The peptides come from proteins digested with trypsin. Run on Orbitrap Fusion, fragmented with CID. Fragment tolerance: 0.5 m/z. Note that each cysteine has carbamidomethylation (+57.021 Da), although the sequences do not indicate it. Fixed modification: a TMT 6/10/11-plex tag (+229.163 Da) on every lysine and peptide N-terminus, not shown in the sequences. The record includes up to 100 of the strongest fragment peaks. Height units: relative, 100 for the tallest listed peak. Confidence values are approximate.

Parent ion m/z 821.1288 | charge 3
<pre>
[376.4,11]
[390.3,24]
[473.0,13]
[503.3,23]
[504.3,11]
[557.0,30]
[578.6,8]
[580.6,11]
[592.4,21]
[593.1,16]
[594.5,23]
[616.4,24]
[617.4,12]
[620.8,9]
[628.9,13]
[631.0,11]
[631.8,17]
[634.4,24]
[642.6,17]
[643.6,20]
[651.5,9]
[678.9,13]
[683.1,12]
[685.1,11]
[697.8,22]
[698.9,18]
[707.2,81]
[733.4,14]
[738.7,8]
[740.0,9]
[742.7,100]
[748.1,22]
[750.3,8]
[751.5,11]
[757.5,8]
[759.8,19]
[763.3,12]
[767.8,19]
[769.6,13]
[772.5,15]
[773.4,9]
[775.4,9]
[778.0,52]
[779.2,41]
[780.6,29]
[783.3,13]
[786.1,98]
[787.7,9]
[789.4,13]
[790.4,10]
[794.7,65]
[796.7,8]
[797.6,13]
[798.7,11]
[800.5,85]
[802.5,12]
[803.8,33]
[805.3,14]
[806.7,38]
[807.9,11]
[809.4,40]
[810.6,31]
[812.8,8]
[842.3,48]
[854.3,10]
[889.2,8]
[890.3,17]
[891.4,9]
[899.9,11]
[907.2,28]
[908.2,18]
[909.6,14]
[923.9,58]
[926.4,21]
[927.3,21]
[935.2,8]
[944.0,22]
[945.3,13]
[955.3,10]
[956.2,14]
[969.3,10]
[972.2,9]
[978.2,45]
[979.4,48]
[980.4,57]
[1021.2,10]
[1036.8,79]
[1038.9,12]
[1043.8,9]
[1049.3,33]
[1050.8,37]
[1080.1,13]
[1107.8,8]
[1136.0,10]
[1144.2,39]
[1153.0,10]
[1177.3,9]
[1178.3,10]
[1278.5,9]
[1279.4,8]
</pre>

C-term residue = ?
Arginine (R)

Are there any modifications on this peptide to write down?
No modifications to list.

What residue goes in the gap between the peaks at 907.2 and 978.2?
The observed gap, 71.0, agrees with the residue mass of alanine (A), 71.0.

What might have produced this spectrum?
RVTITGSPAATQAAQYLISQR
Est. probability: 99%

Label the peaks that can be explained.
b10++ 592.4; b11++ 642.6; b12++ 707.2; b13++ 742.7; y14-H2O++ 750.3; b14++ 778.0; b5-NH3 783.3; b5 800.5; b15++ 842.3; y7-H2O 889.2; y7 907.2; y7 M+1 908.2; b16++ 923.9; b7-H2O 926.4; b7-NH3 927.3; y8 978.2; b18++ 1036.8; y9 1049.3; b19++ 1080.1; b20++ 1144.2; y11 1278.5; y11 M+1 1279.4

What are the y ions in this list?
y7, y8, y9 and y11.